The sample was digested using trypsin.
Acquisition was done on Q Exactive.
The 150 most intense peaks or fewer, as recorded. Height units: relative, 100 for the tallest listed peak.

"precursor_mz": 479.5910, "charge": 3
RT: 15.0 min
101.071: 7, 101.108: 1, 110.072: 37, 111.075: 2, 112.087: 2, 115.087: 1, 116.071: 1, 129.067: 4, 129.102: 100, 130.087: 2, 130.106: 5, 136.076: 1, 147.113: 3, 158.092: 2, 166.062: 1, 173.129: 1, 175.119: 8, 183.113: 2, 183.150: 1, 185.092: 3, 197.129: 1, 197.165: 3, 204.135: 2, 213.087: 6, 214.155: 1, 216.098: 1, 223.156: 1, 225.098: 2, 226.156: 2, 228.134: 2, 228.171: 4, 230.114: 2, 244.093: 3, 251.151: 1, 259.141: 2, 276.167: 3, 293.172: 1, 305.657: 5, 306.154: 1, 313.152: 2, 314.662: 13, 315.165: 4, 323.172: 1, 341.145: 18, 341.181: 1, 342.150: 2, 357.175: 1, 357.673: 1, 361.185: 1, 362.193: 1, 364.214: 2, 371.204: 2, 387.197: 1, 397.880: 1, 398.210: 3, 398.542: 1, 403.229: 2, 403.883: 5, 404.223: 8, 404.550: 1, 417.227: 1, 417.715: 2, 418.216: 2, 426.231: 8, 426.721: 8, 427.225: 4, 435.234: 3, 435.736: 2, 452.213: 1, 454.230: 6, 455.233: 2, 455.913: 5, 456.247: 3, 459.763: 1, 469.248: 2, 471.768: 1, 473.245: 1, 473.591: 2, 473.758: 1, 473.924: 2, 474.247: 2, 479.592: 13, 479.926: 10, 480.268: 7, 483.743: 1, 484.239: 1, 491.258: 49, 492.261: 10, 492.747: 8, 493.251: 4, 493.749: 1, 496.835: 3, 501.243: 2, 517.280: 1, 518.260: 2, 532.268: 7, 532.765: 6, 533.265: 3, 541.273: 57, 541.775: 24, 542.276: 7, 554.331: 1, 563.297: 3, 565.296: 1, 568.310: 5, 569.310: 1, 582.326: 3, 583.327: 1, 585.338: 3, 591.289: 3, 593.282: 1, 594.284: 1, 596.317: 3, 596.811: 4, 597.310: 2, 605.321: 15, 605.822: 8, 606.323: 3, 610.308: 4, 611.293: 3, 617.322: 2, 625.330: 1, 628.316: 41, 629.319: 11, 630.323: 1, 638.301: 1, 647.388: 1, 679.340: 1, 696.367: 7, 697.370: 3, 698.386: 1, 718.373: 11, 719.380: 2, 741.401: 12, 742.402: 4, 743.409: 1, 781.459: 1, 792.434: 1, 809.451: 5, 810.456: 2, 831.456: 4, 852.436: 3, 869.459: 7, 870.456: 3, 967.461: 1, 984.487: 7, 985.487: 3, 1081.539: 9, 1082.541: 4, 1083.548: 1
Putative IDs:
* AGVKPDQLHSQTR: 99%
Modified residues: none | Theoretical neutral mass: 1435.7532 Da | Matched intensity: 74% | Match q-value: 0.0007 | Neutral mass: 1435.751 Da | Peptide ends: one end was not made by the enzyme | Stretches of unproven order: none
Annotated peaks:
y1+	175.119
y2+	276.167
y3+	404.223
y4+	491.258
y5+	628.316
y5++	314.662
y6+	741.401
y6++	371.204
y7+	869.459
y7++	435.234
y8+	984.487
y8++	492.747
y9+	1081.539
y9++	541.273
y10++	605.321
y10+++	403.883
y12+++	455.913
b2+	129.067
b3+	228.134
b6+	568.310
b7+	696.367
b8+	809.451
b9++	473.758
b10++	517.280
y1-NH3+	158.092
y2-NH3+	259.141
y3-NH3+	387.197
y4-H2O+	473.245
y5-H2O+	610.308
y5-NH3+	611.293
y5-H2O++	305.657
y7-NH3+	852.436
y7-H2O++	426.231
y7-NH3++	426.721
y8-NH3+	967.461
y8-H2O++	483.743
y9-H2O++	532.268
y10-H2O++	596.317
y10-NH3++	596.811
b7-NH3+	679.340
a2+	101.071
a8+	781.459
precursor-H2O+++	473.591
precursor+++	479.592
internal-PD-CO	185.092
internal-PD	213.087
internal-SQ	216.098
internal-LH-CO	223.156
internal-HS	225.098
internal-KP	226.156
internal-VK	228.171
internal-QT	230.114
internal-DQ	244.093
internal-LH	251.151
internal-PDQ	341.145
internal-KPD	341.181
internal-DQL	357.175
internal-PDQL	454.230
internal-PDQLH	591.289
immonium K	101.108
immonium H	110.072
immonium R-NH3	112.087
immonium H M+1	111.075
y5++ M+1	315.165
internal-PDQ M+1	342.150
y7-NH3++ M+1	427.225
y7++ M+1	435.736
internal-PDQL M+1	455.233
y12+++ M+1	456.247
precursor-H2O+++ M+1	473.924
precursor+++ M+1	479.926
y8-H2O++ M+1	484.239
y4+ M+1	492.261
y8++ M+1	493.251
y8++ M+2	493.749
y9-H2O++ M+1	532.765
y9-H2O++ M+2	533.265
y9++ M+1	541.775
y9++ M+2	542.276
b6+ M+1	569.310
y10-NH3++ M+1	597.310
y10++ M+1	605.822
y10++ M+2	606.323
y5+ M+1	629.319
y5+ M+2	630.323
b7+ M+1	697.370
y6+ M+1	742.402
y6+ M+2	743.409
b8+ M+1	810.456
y7+ M+1	870.456
y8+ M+1	985.487
y9+ M+1	1082.541
y9+ M+2	1083.548